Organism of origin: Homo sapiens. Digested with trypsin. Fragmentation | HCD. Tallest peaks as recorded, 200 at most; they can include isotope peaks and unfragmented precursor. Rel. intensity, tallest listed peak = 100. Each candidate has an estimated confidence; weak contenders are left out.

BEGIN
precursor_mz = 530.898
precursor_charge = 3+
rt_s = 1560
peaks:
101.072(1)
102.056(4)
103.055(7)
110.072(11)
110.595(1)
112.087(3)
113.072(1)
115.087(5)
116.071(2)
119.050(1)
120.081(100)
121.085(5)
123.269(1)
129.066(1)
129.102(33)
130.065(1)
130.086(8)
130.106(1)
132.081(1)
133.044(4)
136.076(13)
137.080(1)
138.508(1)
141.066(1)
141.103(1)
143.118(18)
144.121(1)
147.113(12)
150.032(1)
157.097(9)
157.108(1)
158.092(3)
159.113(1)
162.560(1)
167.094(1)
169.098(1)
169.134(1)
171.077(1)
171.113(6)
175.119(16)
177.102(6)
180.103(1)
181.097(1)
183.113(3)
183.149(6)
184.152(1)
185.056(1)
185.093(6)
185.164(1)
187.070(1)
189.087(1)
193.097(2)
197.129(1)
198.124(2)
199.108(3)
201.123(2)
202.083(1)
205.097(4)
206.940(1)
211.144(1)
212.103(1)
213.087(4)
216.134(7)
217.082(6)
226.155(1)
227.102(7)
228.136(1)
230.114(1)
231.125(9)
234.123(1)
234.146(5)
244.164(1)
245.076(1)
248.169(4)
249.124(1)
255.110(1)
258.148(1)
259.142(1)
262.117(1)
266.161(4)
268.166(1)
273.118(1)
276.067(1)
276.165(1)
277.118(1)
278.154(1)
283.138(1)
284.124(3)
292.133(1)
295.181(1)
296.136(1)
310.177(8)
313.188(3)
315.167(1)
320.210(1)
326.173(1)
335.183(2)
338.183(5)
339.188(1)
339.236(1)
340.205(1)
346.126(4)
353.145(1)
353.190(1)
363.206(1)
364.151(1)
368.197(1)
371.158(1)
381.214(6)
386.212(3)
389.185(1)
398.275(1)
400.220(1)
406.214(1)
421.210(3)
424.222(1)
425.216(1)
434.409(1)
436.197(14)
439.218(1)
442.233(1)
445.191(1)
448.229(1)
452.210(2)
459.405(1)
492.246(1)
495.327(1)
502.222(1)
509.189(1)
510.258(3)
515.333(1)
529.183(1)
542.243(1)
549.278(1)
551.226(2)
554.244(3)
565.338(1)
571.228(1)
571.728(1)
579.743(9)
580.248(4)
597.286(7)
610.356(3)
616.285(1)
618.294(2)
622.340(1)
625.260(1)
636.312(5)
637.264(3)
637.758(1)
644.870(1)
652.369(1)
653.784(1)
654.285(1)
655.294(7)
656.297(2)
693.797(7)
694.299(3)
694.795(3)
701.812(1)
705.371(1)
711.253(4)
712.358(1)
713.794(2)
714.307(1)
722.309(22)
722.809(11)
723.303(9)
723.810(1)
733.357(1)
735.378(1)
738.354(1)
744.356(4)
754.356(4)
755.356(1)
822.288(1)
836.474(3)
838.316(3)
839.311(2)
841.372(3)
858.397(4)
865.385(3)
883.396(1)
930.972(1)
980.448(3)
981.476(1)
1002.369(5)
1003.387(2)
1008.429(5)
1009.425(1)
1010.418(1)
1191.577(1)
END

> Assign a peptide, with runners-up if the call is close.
{"FGLDRYQC(+57.02)DC(+57.02)TR": 0.99}

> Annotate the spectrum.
[(101.072, "imm Q"), (112.087, "imm R-17"), (120.081, "imm F"), (121.085, "imm F M+1"), (133.044, "imm C(cam)"), (136.076, "imm Y"), (137.080, "imm Y M+1"), (157.108, "y1-18"), (158.092, "y1-17"), (175.119, "y1"), (177.102, "a2"), (205.097, "b2"), (259.142, "y2-17"), (276.165, "y2"), (436.197, "y3"), (448.229, "int. RYQ"), (551.226, "y4"), (571.228, "y8-17^2+"), (571.728, "y8-17^2+ M+1"), (579.743, "y8^2+"), (580.248, "y8^2+ M+1"), (637.264, "y9^2+"), (693.797, "y10^2+"), (694.299, "y10^2+ M+1"), (694.795, "y10^2+ M+2"), (711.253, "y5"), (713.794, "y11-17^2+"), (722.309, "y11^2+"), (722.809, "y11^2+ M+1"), (822.288, "y6-17"), (1002.369, "y7")]

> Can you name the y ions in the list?
y1, y2, y3, y4, y5, y7, y8, y9, y10 and y11.